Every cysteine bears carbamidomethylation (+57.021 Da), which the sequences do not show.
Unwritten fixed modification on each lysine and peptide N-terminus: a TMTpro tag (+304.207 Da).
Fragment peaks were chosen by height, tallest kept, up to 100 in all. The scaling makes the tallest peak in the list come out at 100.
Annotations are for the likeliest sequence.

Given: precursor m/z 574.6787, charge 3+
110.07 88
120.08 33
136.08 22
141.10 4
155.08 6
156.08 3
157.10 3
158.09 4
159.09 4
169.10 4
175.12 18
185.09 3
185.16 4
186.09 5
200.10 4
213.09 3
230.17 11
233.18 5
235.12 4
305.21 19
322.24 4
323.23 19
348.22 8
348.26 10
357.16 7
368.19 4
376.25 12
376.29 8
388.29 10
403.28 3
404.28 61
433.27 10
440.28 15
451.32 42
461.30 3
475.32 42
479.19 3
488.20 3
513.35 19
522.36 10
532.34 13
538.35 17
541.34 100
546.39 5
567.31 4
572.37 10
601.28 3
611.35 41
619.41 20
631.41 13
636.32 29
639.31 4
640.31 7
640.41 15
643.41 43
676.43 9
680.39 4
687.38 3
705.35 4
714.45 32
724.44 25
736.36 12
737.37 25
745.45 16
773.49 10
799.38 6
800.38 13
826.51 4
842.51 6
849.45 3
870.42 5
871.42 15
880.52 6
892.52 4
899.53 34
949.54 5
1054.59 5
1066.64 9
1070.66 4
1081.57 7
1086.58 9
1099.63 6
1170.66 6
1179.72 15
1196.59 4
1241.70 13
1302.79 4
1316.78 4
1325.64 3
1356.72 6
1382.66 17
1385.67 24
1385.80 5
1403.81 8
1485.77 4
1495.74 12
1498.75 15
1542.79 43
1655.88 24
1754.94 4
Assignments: y1+ 451.32; F immonium 120.08; y3+ 619.41; intact tag 305.21; b4+ 745.45; b3+ 631.41; b2+ 532.34; b1+ 433.27; y5+ 773.49; y2+ 522.36; b8-NH3+ 1086.58; y4+ 676.43; b6+ 949.54; b5+ 892.52
Best hit: QVVNFGPGPAK
Confidence: 0.90
Other contenders: none in contention
Molecular formula: C67[13C]14H130N16[15N]4O20; Calculated monoisotopic mass: 1721.0121 Da; Bonds covered: 10 of 10; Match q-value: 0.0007

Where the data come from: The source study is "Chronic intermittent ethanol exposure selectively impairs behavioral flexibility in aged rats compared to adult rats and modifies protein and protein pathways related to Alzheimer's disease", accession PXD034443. The sample under study is from Rattus norvegicus. Sample details: material: hippocampus; time: young adult (8 weeks old at start); tmt mix: ethanol gavage and water gavage rats; fraction: 13. Peptides were produced with trypsin as the protease. The measurements were made on Q Exactive HF.